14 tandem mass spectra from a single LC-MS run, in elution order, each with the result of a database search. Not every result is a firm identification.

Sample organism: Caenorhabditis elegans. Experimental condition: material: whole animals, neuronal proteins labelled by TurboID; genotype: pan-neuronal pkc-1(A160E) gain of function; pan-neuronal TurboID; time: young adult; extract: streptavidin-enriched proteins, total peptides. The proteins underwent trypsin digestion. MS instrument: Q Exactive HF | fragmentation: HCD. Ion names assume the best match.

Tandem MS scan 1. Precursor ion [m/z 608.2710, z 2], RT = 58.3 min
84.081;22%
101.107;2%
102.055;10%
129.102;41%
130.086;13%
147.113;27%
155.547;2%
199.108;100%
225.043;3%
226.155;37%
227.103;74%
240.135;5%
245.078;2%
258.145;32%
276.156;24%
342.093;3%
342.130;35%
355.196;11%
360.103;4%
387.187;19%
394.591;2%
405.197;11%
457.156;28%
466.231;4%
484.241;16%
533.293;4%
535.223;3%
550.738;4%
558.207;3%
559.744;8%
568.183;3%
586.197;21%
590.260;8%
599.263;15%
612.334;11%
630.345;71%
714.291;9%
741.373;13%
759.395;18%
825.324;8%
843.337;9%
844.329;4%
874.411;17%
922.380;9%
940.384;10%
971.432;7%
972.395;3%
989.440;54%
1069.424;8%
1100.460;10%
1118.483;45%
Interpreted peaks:
m/z 199.108: a(2)
m/z 227.103: b(2)
m/z 630.345: y(5)
m/z 989.440: y(8)
m/z 1118.483: y(9)
m/z 129.102: y(1)-H2O
m/z 226.155: int. PK
m/z 342.130: b(3)
m/z 258.145: y(2)-H2O
m/z 457.156: b(4)
m/z 147.113: y(1)
m/z 276.156: y(2)
m/z 84.081: K-NH3 immonium
m/z 586.197: b(5)
m/z 387.187: y(3)-H2O
m/z 759.395: y(6)
m/z 874.411: y(7)
m/z 484.241: int. EPKE
m/z 599.263: precursor-H2O^2+
m/z 130.086: y(1)-NH3
m/z 741.373: y(6)-H2O
m/z 355.196: int. EPK
m/z 405.197: y(3)
m/z 612.334: y(5)-H2O
m/z 102.055: E immonium
m/z 940.384: b(8)
m/z 922.380: b(8)-H2O
m/z 1069.424: b(9)
m/z 559.744: y(9)^2+
m/z 971.432: y(8)-H2O
m/z 360.103: int. EDD
m/z 550.738: y(9)-H2O^2+
m/z 533.293: y(4)
m/z 568.183: b(5)-H2O
m/z 558.207: a(5)
m/z 535.223: b(9)^2+
m/z 342.093: int. EDD-H2O
m/z 245.078: int. ED
m/z 101.107: K immonium
Call: PEDDEPKEEK
Assignment confidence: almost certain

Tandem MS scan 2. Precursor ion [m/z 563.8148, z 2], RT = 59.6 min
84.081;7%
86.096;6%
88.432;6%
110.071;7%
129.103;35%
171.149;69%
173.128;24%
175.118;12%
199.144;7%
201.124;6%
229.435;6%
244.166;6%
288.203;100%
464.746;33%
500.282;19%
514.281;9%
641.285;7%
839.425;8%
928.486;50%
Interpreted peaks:
m/z 288.203: y(2)
m/z 171.149: a(2)
m/z 928.486: y(8)
m/z 464.746: y(8)^2+
m/z 500.282: y(4)
m/z 175.118: y(1)
m/z 514.281: y(9)^2+
m/z 839.425: b(8)
m/z 199.144: b(2)
m/z 84.081: K-NH3 immonium
m/z 86.096: L/I immonium
Call: VVN[Deamidated]GQKPDIR
Assignment confidence: highly likely

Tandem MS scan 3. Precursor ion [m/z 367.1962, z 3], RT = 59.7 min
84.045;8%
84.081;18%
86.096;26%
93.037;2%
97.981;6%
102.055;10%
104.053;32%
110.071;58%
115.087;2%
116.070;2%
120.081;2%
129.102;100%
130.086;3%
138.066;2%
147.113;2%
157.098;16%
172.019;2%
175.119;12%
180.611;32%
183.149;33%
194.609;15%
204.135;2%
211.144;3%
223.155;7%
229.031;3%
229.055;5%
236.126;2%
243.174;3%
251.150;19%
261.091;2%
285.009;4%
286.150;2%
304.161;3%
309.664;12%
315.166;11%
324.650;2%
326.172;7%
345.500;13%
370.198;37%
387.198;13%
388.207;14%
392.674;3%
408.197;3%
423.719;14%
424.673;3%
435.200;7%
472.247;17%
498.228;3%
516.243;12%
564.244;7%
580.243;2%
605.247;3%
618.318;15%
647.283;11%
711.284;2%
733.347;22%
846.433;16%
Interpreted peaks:
m/z 129.102: a(2)
m/z 86.096: L/I immonium
m/z 733.347: y(6)
m/z 84.081: K-NH3 immonium
m/z 472.247: y(8)^2+
m/z 846.433: y(7)
m/z 157.098: b(2)
m/z 618.318: y(5)
m/z 423.719: y(7)^2+
m/z 309.664: y(5)^2+
m/z 315.166: y(3)-H2O
m/z 102.055: E immonium
m/z 84.045: E-H2O immonium
m/z 326.172: int. PLD
m/z 130.086: y(1)-NH3
m/z 147.113: y(1)
m/z 204.135: y(2)
Call: GVPLDEREGK
Assignment confidence: almost certain

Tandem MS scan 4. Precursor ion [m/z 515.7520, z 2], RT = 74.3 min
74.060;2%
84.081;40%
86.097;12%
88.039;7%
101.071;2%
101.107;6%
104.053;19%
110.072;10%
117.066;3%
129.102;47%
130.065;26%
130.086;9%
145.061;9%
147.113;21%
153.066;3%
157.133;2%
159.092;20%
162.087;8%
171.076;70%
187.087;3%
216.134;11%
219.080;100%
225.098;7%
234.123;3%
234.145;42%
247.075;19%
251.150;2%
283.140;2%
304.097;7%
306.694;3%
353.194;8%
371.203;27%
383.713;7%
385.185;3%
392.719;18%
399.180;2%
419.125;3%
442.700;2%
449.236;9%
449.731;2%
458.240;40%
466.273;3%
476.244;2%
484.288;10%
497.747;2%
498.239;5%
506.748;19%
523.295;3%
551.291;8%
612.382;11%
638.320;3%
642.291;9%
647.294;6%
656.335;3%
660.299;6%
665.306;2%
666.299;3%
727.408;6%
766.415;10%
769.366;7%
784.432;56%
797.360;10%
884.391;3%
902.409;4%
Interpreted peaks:
m/z 219.080: a(2)
m/z 784.432: y(7)
m/z 129.102: y(1)-H2O
m/z 234.145: y(2)
m/z 458.240: y(8)^2+
m/z 84.081: K-NH3 immonium
m/z 371.203: y(3)
m/z 147.113: y(1)
m/z 506.748: precursor-H2O^2+
m/z 247.075: b(2)
m/z 104.053: M immonium
m/z 392.719: y(7)^2+
m/z 86.097: L/I immonium
m/z 612.382: y(5)
m/z 216.134: y(2)-H2O
m/z 797.360: b(7)
m/z 484.288: y(4)
m/z 766.415: y(7)-H2O
m/z 110.072: H immonium
m/z 449.236: y(8)-H2O^2+
m/z 642.291: b(6)-H2O
m/z 130.086: y(1)-NH3
m/z 353.194: y(3)-H2O
m/z 769.366: a(7)
m/z 225.098: int. HS
m/z 88.039: a(1)
m/z 304.097: b(3)
m/z 383.713: y(7)-H2O^2+
m/z 727.408: y(6)
m/z 101.107: K immonium
m/z 660.299: b(6)
m/z 419.125: b(4)
m/z 306.694: y(5)^2+
m/z 884.391: b(8)
m/z 466.273: y(4)-H2O
m/z 442.700: b(8)^2+
m/z 399.180: b(7)^2+
m/z 251.150: int. IH
m/z 449.731: y(8)-NH3^2+
Call: DMGDKIHSK
Assignment confidence: almost certain

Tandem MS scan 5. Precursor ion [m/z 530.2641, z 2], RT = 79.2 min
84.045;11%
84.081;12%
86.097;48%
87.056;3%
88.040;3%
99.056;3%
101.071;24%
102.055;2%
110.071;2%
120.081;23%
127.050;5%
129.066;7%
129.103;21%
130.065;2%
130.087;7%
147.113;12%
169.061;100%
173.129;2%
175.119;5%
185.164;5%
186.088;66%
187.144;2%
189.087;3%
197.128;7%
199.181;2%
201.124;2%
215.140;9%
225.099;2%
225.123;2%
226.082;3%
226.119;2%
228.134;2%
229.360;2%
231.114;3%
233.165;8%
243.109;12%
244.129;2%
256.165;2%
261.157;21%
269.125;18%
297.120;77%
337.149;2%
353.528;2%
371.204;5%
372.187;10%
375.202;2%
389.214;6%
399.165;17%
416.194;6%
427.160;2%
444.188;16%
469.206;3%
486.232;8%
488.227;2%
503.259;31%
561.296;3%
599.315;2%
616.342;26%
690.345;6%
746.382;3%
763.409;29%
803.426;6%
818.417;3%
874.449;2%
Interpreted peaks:
m/z 169.061: b(2)-NH3
m/z 297.120: b(3)
m/z 186.088: b(2)
m/z 86.097: L/I immonium
m/z 503.259: y(4)
m/z 763.409: y(6)
m/z 616.342: y(5)
m/z 101.071: Q immonium
m/z 120.081: F immonium
m/z 129.103: y(1)-H2O
m/z 261.157: y(2)
m/z 269.125: a(3)
m/z 444.188: b(4)
m/z 147.113: y(1)
m/z 243.109: int. NQ
m/z 84.081: K-NH3 immonium
m/z 84.045: Q-NH3 immonium
m/z 372.187: y(3)-NH3
m/z 486.232: y(4)-NH3
m/z 130.087: y(1)-NH3
m/z 416.194: a(4)
m/z 389.214: y(3)
m/z 371.204: y(3)-H2O
m/z 746.382: y(6)-NH3
m/z 87.056: N immonium
m/z 226.082: int. NQ[Ammonia-loss]
m/z 228.134: int. LN
m/z 427.160: b(4)-NH3
m/z 375.202: int. FLN
m/z 599.315: y(5)-NH3
m/z 874.449: y(7)
m/z 244.129: y(2)-NH3
Call: ANQ[Ammonia-loss]FLNQNK
Assignment confidence: about even
Not ruled out: AN[Ammonia-loss]QFLNQNK (less likely)
The fragments leave the site open.

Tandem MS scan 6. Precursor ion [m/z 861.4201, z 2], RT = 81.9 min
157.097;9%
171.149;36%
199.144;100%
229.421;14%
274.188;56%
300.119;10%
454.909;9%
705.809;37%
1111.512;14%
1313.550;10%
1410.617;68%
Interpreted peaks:
m/z 199.144: b(2)
m/z 1410.617: y(12)
m/z 274.188: y(2)
m/z 705.809: y(12)^2+
m/z 171.149: a(2)
m/z 1111.512: y(9)
m/z 300.119: int. PSD
m/z 1313.550: y(11)
Call: VVIPSDSEQNTYDVR
Assignment confidence: highly likely

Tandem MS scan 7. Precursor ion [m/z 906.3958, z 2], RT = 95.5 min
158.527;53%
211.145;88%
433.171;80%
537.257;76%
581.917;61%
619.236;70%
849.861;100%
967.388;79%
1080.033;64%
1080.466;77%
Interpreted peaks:
m/z 849.861: y(15)^2+
m/z 211.145: b(2)
m/z 433.171: int. PGYD
m/z 967.388: y(8)
m/z 1080.466: y(9)
m/z 537.257: y(4)
m/z 619.236: int. PGYDGE
Call: IPGYDGEIADEDMC[Carbamidomethyl]VK
Assignment confidence: highly likely

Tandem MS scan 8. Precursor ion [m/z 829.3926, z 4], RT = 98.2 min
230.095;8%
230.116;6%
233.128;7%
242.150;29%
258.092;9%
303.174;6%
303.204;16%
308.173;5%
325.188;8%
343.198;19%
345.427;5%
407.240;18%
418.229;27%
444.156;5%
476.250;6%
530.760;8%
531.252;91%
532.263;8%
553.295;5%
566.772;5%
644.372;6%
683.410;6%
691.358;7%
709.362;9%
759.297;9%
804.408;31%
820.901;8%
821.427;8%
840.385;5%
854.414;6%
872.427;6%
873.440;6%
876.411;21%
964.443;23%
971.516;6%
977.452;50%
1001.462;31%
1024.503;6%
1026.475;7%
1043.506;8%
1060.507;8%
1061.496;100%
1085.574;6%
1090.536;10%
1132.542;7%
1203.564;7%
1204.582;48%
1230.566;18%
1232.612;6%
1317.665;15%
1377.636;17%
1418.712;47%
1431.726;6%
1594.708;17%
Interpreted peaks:
m/z 1061.496: y(10)
m/z 531.252: y(10)^2+
m/z 1001.462: b(10)
m/z 804.408: y(8)
m/z 418.229: y(4)
m/z 964.443: y(9)
m/z 1230.566: b(12)
m/z 407.240: b(4)
m/z 1594.708: b(15)
m/z 1377.636: b(13)
m/z 303.204: y(3)
m/z 709.362: b(8)
m/z 258.092: int. PC[Carbamidomethyl]
m/z 230.095: int. PC[Carbamidomethyl]-CO
m/z 691.358: b(8)-H2O
m/z 1026.475: b(19)-H2O^2+
m/z 1132.542: y(11)
m/z 230.116: int. TQ
m/z 854.414: b(9)-H2O
m/z 476.250: int. KPYS
m/z 872.427: b(9)
m/z 566.772: y(11)^2+
m/z 444.156: int. PC[Carbamidomethyl]GE
m/z 308.173: b(3)
Call: HGLVTGGSYETQFGC[Carbamidomethyl]KPYSIAPC[Carbamidomethyl]GETVN[Deamidated]GVK
Assignment confidence: highly likely

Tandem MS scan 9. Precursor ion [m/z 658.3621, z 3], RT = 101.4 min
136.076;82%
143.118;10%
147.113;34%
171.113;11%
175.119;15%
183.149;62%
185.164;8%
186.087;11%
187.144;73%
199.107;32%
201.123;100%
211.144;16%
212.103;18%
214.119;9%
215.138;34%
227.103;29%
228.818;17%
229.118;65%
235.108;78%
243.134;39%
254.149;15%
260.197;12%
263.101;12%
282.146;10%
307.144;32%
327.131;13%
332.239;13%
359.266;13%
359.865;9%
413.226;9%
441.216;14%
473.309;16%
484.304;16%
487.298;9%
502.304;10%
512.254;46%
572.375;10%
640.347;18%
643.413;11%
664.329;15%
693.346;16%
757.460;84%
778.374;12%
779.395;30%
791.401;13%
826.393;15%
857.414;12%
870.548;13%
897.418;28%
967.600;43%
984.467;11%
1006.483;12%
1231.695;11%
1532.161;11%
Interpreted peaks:
m/z 201.123: a(2)
m/z 757.460: y(7)
m/z 136.076: Y immonium
m/z 229.118: b(2)
m/z 967.600: y(9)
m/z 147.113: y(1)
m/z 484.304: y(9)^2+
m/z 473.309: y(4)
m/z 826.393: b(8)-NH3
m/z 359.266: y(3)
m/z 870.548: y(8)
m/z 260.197: y(2)
m/z 1006.483: b(9)
m/z 643.413: y(6)
m/z 1231.695: y(11)
m/z 572.375: y(5)
Call: VENN[Deamidated]GKVTYPINAVNVLK
Assignment confidence: more likely than not
Not ruled out: VEN[Deamidated]NGKVTYPINAVNVLK (less likely)

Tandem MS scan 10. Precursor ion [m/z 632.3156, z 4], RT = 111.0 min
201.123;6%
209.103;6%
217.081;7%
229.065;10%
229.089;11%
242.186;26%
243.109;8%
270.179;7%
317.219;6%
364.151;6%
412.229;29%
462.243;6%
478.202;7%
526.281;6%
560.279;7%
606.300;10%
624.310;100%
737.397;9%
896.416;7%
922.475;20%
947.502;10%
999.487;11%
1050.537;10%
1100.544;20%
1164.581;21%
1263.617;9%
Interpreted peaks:
m/z 624.310: y(5)
m/z 412.229: y(3)
m/z 242.186: a(2)
m/z 1164.581: b(11)
m/z 922.475: b(8)
m/z 1100.544: y(9)
m/z 999.487: y(8)
m/z 1050.537: b(10)
m/z 606.300: y(5)-H2O
m/z 1263.617: y(10)
m/z 737.397: y(6)
m/z 243.109: int. AGN
m/z 270.179: b(2)
m/z 478.202: int. PDHQ
m/z 217.081: int. TD
m/z 209.103: int. AH
m/z 364.151: int. TDF
Call: [Carbamidomethyl]-VLAHPEFAAGNVYTDFIPDHQK
Assignment confidence: less likely
Not ruled out: VLAH[Carbamidomethyl]PEFAAGNVYTDFIPDHQK (less likely)
The fragments leave the site open.

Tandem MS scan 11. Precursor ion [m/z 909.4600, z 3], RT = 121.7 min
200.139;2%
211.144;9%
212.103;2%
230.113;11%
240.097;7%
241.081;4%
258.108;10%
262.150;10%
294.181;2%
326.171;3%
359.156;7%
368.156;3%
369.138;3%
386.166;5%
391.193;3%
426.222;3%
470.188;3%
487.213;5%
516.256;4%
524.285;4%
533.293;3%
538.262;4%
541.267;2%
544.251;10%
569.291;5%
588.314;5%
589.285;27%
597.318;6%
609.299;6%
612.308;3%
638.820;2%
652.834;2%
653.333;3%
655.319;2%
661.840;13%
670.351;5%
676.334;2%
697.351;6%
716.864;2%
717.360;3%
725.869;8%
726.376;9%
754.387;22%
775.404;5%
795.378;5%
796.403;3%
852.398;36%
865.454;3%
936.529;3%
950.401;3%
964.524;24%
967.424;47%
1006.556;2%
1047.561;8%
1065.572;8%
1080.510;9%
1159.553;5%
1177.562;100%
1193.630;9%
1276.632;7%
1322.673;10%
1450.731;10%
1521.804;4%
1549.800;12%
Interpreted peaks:
m/z 1177.562: y(10)
m/z 967.424: y(8)
m/z 852.398: y(7)
m/z 589.285: y(10)^2+
m/z 964.524: b(9)
m/z 754.387: b(7)
m/z 661.840: b(12)^2+
m/z 1549.800: b(14)
m/z 230.113: int. TQ
m/z 1450.731: b(13)
m/z 1322.673: b(12)
m/z 262.150: y(2)
m/z 258.108: int. QE
m/z 544.251: b(5)
m/z 1080.510: y(9)
m/z 211.144: int. PL
m/z 726.376: b(13)^2+ 13C
m/z 1193.630: b(11)
m/z 1065.572: b(10)
m/z 1047.561: b(10)-H2O
m/z 725.869: b(13)^2+
m/z 240.097: int. QE-H2O
m/z 359.156: int. TQE
m/z 1276.632: y(11)
m/z 597.318: b(11)^2+
m/z 697.351: int. PITQEQ
m/z 609.299: y(5)
m/z 588.314: b(11)-H2O^2+
m/z 1159.553: y(10)-H2O
m/z 386.166: int. QEQ
m/z 487.213: int. TQEQ
m/z 775.404: b(14)^2+
m/z 569.291: int. PITQE
m/z 795.378: y(6)
m/z 516.256: a(5)
m/z 538.262: y(4)
m/z 524.285: b(10)-H2O^2+
m/z 1521.804: a(14)
m/z 326.171: int. PLN[Deamidated]
m/z 936.529: a(9)
m/z 368.156: int. QEQ-H2O
m/z 717.360: b(13)-NH3^2+
m/z 533.293: b(10)^2+
m/z 653.333: b(12)-NH3^2+
m/z 391.193: y(3)
m/z 950.401: y(8)-NH3
m/z 426.222: b(8)^2+
m/z 716.864: b(13)-H2O^2+
m/z 652.834: b(12)-H2O^2+
m/z 638.820: y(11)^2+
m/z 212.103: int. TQ-H2O
Call: VSYGHPLPITQEQVPLN[Deamidated]GWAFESR
Assignment confidence: almost certain

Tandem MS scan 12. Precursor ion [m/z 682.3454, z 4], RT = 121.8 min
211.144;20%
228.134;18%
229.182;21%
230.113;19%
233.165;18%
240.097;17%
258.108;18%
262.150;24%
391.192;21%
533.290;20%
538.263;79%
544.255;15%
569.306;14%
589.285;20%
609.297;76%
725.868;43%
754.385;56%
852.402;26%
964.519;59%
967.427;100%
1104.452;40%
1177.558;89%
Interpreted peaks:
m/z 967.427: y(8)
m/z 1177.558: y(10)
m/z 538.263: y(4)
m/z 609.297: y(5)
m/z 964.519: b(9)
m/z 754.385: b(7)
m/z 725.868: b(13)^2+
m/z 852.402: y(7)
m/z 262.150: y(2)
m/z 391.192: y(3)
m/z 589.285: y(10)^2+
m/z 533.290: b(10)^2+
m/z 211.144: int. PL
m/z 230.113: int. TQ
m/z 228.134: int. QV
m/z 258.108: int. QE
m/z 240.097: int. QE-H2O
m/z 544.255: b(5)
Call: VSYGHPLPITQEQVPLN[Deamidated]GWAFESR
Assignment confidence: highly likely

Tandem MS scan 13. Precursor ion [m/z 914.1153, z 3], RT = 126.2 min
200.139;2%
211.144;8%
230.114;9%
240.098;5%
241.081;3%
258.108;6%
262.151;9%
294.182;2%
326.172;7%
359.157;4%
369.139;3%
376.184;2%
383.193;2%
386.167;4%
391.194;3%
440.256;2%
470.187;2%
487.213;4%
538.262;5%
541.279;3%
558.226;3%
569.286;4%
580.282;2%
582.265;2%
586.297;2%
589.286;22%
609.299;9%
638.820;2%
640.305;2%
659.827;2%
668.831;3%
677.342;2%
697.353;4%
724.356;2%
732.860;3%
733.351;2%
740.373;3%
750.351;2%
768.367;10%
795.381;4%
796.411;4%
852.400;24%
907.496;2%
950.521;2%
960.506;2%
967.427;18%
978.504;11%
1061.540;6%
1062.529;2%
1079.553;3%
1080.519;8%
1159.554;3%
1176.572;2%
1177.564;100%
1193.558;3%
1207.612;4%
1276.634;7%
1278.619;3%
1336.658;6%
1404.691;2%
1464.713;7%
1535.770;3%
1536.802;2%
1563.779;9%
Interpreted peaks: none
Call: unknown

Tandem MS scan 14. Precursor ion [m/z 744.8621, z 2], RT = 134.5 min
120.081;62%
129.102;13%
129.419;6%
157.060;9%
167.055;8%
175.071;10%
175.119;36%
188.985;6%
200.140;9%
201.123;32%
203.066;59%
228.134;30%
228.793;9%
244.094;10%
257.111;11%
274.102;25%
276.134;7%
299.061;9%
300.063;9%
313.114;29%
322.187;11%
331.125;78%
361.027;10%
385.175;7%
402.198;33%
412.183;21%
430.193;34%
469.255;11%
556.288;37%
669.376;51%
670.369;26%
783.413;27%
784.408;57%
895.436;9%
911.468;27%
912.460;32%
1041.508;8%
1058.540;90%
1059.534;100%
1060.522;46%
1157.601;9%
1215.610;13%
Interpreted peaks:
m/z 1059.534: y(8)
m/z 331.125: b(4)
m/z 120.081: F immonium
m/z 203.066: b(2)
m/z 784.408: y(6)
m/z 669.376: y(5)
m/z 556.288: y(4)
m/z 175.119: y(1)
m/z 430.193: b(5)
m/z 402.198: a(5)
m/z 912.460: y(7)
m/z 201.123: int. LS
m/z 228.134: int. AGV
m/z 313.114: b(4)-H2O
m/z 274.102: b(3)
m/z 412.183: b(5)-H2O
m/z 1215.610: y(10)
m/z 322.187: y(2)
m/z 469.255: y(3)
m/z 244.094: int. QN[Deamidated]
m/z 175.071: a(2)
m/z 895.436: y(7)-NH3
m/z 1041.508: y(8)-H2O
m/z 276.134: int. FQ
Call: SDAGVFQN[Deamidated]LSFFR
Assignment confidence: highly likely
Not ruled out: SDAGVFQ[Deamidated]NLSFFR (less likely)
The fragments leave the site open.